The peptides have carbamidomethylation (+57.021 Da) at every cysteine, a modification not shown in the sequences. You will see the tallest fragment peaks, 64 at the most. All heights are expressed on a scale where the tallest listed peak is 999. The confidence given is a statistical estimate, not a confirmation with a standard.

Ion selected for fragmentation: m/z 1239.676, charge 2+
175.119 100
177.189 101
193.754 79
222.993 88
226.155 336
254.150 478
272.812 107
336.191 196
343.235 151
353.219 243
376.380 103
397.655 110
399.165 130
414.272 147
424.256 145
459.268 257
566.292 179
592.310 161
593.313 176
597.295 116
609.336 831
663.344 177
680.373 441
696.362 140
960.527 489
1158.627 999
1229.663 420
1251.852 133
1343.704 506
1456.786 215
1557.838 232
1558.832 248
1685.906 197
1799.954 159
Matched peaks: 1158.63 [y10] | 609.34 [b6] | 1343.70 [y12] | 960.53 [y8] | 254.15 [b2] | 680.37 [b7] | 1229.66 [y11] | 226.16 [a2] | 459.27 [y4] | 1558.83 [y14 isotope] | 353.22 [b3] | 1557.84 [y14] | 1456.79 [y13] | 1685.91 [y15] | 336.19 [b3-NH3] | 663.34 [b7-NH3] | 592.31 [b6-NH3] | 424.26 [b4] | 175.12 [y1]
Shortlist:
1) [Delta:H(2)C(2)]-QVVANAALQTLNAPTPQYIGNIR - 90%
Modified residues: an acetaldehyde adduct on the N-terminus | Calculated monoisotopic mass: 2477.3391 Da | Share of listed intensity explained: 78% | Protein's organism: Flavobacterium johnsoniae | Observed mass: 2477.337 Da | Residues the ladder does not order: Q1-V2, N5-A6, P14-T15, P16-I19, G20-I22

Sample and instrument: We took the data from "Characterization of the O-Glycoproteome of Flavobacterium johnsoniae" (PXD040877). Species sampled: Flavobacterium johnsoniae UW101. Proteins were subjected to digestion with trypsin. Instrument: Orbitrap Fusion Lumos.